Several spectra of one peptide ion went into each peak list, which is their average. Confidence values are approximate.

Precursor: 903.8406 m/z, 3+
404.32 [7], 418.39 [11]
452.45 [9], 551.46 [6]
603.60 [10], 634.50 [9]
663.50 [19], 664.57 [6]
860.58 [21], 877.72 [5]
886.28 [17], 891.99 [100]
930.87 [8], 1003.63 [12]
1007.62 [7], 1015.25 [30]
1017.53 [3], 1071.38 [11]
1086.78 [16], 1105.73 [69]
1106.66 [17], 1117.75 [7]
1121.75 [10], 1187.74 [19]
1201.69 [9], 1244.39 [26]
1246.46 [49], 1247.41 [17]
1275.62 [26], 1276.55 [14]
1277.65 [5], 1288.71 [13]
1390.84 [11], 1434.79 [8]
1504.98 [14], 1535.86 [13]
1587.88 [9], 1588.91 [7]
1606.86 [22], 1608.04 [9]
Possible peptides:
  (itraq8)-VWADQVLATDTTPGTWIVK(itraq8)	good
Chemical formula: C111[13C]14H197N29[15N]2O35; Calculated mass: 2708.4999 Da; Explained intensity: 25%; Bond coverage: 8 of 18; Taxon: Arabidopsis thaliana; Stretches of unproven order: W2-V6, L7-A8, D10-T11, T12-P13, G14-T15, I17-K19
Assigned peaks:
* 404.32 = b1
* 603.60 = y8^2+
* 663.50 = y3
* 664.57 = y3 isotope
* 930.87 = b15^2+
* 1003.63 = b6
* 1007.62 = y6
* 1015.25 = b16-H2O^2+
* 1086.78 = y7-H2O
* 1187.74 = b8
* 1288.71 = b9
* 1504.98 = b11 or y11-H2O
* 1587.88 = b12-H2O

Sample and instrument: Material from Arabidopsis thaliana was analysed. Fragmentation by CID. Fragment m/z values are accurate only to about 0.5.